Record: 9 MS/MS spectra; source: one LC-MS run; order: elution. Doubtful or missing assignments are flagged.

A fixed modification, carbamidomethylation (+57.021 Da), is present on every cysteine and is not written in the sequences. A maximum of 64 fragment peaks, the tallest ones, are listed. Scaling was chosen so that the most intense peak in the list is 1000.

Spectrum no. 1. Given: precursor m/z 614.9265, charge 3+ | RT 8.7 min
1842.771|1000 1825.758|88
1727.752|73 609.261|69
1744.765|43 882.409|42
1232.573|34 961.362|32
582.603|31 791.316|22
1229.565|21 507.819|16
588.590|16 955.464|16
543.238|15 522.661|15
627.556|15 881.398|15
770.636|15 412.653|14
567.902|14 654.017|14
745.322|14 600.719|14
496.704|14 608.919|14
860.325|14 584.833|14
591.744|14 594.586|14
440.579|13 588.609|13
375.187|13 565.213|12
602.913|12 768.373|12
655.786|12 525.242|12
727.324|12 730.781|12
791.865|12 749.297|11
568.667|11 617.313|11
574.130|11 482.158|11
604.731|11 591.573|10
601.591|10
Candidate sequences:
  DTHRKEDTY(+79.97)PEESR	good, 90%
PTMs: phosphorylation on Y9; Residues the ladder does not order: T2-H3, R4-D7, Y9-E12, S13-R14
Fragment matches: 375.187 [b6-H2O++], 604.731 [b9-H2O++], 608.919 [p-H2O+++], 609.261 [p-NH3+++], 745.322 [y11++], 791.316 [b12++], 860.325 [y6], 882.409 [b7], 961.362 [y7], 1727.752 [y13], 1842.771 [p]

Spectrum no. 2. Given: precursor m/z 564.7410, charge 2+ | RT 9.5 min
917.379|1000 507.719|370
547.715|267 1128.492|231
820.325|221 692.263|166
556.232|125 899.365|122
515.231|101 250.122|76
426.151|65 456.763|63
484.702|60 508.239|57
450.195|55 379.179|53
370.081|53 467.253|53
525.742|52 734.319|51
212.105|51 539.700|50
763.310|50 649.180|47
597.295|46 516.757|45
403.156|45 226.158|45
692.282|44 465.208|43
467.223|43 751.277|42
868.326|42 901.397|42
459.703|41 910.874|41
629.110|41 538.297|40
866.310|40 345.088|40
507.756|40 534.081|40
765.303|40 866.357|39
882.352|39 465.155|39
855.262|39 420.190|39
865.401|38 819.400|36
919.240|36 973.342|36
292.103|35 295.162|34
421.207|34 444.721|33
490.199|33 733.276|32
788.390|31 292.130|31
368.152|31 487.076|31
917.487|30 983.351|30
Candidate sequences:
  NPPGASTY(+79.97)NK	firm, 98%
PTMs: phosphorylation on Y8; Residues the ladder does not order: S6-Y8, N9-K10
Fragment matches: 212.105 [b2], 292.130 [b3-NH3], 345.088 [internal-TY(+79.97)], 420.190 [b5-NH3], 507.719 [y9++], 556.232 [p-NH3++], 692.263 [y5], 763.310 [y6], 820.325 [y7], 868.326 [b8], 899.365 [y8-H2O], 917.379 [y8]

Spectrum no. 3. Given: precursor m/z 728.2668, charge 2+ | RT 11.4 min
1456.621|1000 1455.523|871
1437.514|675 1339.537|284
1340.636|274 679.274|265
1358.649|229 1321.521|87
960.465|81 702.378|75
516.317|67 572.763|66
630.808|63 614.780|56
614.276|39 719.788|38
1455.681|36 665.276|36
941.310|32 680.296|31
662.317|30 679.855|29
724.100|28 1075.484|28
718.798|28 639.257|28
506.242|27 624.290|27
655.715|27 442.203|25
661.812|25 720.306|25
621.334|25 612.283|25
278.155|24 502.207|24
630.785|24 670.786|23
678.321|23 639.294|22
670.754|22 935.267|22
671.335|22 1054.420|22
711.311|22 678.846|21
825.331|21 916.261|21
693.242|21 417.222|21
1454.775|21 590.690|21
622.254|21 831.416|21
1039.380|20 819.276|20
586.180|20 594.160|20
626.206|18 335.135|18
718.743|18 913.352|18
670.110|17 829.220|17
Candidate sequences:
  ERSS(+79.97)SASS(+79.97)PEMK	speculative, 10%
  ERS(+79.97)SSASS(+79.97)PEMK	speculative, 10%
  ERSS(+79.97)S(+79.97)ASSPEMK	speculative, 10%
  ERSSS(+79.97)ASS(+79.97)PEMK	speculative, 5%
  other	fair, 65%
The site of the modification is ambiguous.
Fragment matches for the first candidate: 278.155 [y2], 442.203 [b4-H3PO4], 679.274 [p-H3PO4++], 935.267 [b8-NH3], 1455.523 [p]

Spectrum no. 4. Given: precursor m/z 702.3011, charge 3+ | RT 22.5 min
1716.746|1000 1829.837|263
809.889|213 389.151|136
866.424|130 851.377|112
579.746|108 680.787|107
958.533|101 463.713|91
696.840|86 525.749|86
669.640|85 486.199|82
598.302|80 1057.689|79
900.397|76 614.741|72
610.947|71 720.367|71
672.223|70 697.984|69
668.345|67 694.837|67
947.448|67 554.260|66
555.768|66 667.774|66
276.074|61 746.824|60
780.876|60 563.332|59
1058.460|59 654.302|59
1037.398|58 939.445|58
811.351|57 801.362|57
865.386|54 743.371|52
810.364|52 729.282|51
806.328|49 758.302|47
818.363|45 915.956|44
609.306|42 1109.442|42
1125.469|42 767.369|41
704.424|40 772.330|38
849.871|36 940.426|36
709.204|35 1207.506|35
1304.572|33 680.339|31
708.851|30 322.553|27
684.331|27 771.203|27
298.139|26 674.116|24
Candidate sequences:
  DCLPEREPASCES(+79.97)PHLK	firm, 98%
PTMs: phosphorylation on S13; Residues the ladder does not order: D1-C2, E5-R6, P8-A9, S10-K17
Fragment matches: 298.139 [internal-EPA], 389.151 [b3], 486.199 [b4], 554.260 [y10-H3PO4++], 563.332 [y5-H3PO4], 667.774 [y11++], 669.640 [p-H3PO4+++], 680.339 [internal-PEREPA], 696.840 [y12-H3PO4++], 772.330 [y6-H2O], 809.889 [y14-H3PO4++], 849.871 [y14-H2O++], 866.424 [y15-H3PO4++], 900.397 [b7], 939.445 [y8-H3PO4], 1037.398 [y8], 1716.746 [y14], 1829.837 [y15]

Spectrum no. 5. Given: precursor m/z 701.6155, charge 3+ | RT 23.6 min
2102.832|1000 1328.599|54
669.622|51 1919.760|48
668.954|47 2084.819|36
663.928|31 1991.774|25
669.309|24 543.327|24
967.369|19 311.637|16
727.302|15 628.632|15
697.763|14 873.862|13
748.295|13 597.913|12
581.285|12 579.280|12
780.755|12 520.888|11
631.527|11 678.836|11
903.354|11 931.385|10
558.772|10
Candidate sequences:
  (+42.01)-AAGGDHGS(+79.97)PDSYRS(+79.97)PLASR	tentative, 40%
  (+42.01)-AAGGDHGS(+79.97)PDSY(+79.97)RSPLASR	tentative, 40%
  (+42.01)-AAGGDHGS(+79.97)PDS(+79.97)YRSPLASR	speculative, 10%
The site of the modification is ambiguous.
Fragment matches for the first candidate: 543.327 [y5], 558.772 [y9++], 668.954 [p-H3PO4+++], 748.295 [y12++], 780.755 [b14++], 931.385 [y16++], 1328.599 [y11], 2102.832 [p]

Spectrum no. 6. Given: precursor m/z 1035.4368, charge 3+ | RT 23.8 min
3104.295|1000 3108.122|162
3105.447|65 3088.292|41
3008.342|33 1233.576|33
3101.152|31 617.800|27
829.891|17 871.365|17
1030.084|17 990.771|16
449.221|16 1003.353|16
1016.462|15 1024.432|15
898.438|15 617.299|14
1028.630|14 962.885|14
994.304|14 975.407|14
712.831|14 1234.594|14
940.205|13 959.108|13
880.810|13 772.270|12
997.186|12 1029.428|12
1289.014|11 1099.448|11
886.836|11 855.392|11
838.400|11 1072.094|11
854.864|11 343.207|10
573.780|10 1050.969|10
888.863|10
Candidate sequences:
  EQDNSES(+79.97)PNGRTS(+79.97)PLVSQNNEQGSTLR	speculative, 30%
  EQDNS(+79.97)ESPNGRTS(+79.97)PLVSQNNEQGSTLR	speculative, 20%
  other	tentative, 50%
The site of the modification is ambiguous.
Fragment matches for the first candidate: 573.780 [y10++], 617.299 [y11++], 772.270 [b7-H3PO4], 855.392 [y15++], 886.836 [b15++], 1029.428 [p-H2O+++], 1233.576 [y11], 3104.295 [p]

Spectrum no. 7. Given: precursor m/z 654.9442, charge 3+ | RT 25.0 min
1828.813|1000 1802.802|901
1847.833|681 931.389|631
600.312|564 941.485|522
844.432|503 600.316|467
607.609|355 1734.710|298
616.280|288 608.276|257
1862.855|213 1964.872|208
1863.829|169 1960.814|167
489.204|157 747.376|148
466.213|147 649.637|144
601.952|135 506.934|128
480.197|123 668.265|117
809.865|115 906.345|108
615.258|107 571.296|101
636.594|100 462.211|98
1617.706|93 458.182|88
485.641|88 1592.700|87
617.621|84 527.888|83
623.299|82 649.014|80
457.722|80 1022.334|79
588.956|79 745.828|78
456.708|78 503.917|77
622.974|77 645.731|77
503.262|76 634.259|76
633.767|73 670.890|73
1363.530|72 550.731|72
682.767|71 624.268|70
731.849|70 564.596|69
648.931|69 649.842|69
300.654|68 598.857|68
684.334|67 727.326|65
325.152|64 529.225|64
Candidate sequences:
  EVGGGHGCTS(+79.97)PPFPQEAR	fair, 70%
  EVGGGHGCT(+79.97)SPPFPQEAR	speculative, 20%
The site of the modification is ambiguous.
Fragment matches for the first candidate: 300.654 [y5++], 325.152 [b4-H2O], 503.262 [y4], 600.312 [y5], 648.931 [p-H2O+++], 745.828 [b15-H3PO4++], 747.376 [y6], 844.432 [y7], 941.485 [y8], 1022.334 [b10], 1363.530 [b13], 1734.710 [y16]

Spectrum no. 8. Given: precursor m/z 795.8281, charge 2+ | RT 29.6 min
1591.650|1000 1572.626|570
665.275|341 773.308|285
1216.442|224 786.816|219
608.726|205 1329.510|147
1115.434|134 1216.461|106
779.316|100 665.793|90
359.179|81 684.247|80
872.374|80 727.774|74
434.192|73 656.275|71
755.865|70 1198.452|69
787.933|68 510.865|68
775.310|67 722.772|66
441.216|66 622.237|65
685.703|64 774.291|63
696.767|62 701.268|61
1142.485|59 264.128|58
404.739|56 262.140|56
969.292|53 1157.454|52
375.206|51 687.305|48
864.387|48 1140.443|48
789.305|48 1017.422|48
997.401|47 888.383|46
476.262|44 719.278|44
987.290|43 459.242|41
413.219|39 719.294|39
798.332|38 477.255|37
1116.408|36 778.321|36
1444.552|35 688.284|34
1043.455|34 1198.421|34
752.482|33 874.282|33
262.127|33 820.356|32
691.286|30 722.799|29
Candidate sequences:
  FNLTY(+79.97)VSHDGDDK	firm, 99%
PTMs: phosphorylation on Y5; Residues the ladder does not order: F1-N2, T4-Y5, S7-D9, G10-D11
Fragment matches: 262.140 [y2], 375.206 [b3], 434.192 [y4], 608.726 [y10++], 656.275 [y11-H2O++], 665.275 [y11++], 691.286 [a5], 701.268 [b5-H2O], 719.278 [b5], 722.772 [b12++], 773.308 [y7], 786.816 [p-H2O++], 872.374 [y8], 1140.443 [b9-NH3], 1157.454 [b9], 1198.452 [y10-H2O], 1216.461 [y10], 1329.510 [b11], 1444.552 [b12]

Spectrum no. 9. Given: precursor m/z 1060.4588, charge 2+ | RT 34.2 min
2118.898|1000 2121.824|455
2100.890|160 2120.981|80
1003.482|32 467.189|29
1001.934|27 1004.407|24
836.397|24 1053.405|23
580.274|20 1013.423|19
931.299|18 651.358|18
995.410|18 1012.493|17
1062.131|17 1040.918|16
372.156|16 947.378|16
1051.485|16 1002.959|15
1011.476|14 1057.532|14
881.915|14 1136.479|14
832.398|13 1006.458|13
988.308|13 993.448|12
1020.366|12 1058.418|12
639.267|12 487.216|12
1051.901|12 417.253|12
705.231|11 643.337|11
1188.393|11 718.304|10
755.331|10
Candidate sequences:
  EAEHLSS(+79.97)PWGESSPEELR	tentative, 40%
  EAEHLS(+79.97)SPWGESSPEELR	speculative, 35%
  EAEHLSSPWGESS(+79.97)PEELR	speculative, 10%
  EAEHLSSPWGES(+79.97)SPEELR	speculative, 5%
The site of the modification is ambiguous.
Fragment matches for the first candidate: 417.253 [y3], 467.189 [b4], 580.274 [b5], 643.337 [y5], 718.304 [y12-H2O++], 1003.482 [y9], 1011.476 [p-H3PO4++]

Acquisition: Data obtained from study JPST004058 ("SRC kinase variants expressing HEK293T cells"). Origin (species): Homo sapiens. Recorded for this sample: strain: HEK293T; material: cell lysate; extract: TiO2 phosphopeptide enrichment. Digestion: trypsin.